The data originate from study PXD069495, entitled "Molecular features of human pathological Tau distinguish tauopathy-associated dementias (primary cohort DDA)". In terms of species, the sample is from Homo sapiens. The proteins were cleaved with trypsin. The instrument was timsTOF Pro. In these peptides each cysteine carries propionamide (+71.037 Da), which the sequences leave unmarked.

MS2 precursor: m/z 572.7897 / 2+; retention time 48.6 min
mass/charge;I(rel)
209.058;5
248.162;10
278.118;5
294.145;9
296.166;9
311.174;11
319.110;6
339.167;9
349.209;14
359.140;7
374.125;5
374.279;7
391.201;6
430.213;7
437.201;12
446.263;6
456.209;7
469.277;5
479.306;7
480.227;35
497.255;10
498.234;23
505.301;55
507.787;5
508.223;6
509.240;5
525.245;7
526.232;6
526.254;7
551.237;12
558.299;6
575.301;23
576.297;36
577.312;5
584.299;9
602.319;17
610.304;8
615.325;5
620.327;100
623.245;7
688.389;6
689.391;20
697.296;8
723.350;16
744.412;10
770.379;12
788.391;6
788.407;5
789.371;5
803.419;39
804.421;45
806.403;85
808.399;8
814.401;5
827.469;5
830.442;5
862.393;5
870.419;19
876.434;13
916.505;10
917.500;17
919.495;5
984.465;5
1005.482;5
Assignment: (-18.01)-ENIWDGVTTK (confidence 0.75)
Observed mass: 1143.565 Da
Identified fragments: y2 248.16, y3 349.21, y5 505.30, y6 620.33, y7 806.40, y8 919.50, b3 339.17, b4 525.25, b6 697.30, y6-H2O 602.32, y7-H2O 788.39, b2-NH3 209.06, b4-NH3 508.22, b5-NH3 623.25, a3 311.17, a4 497.26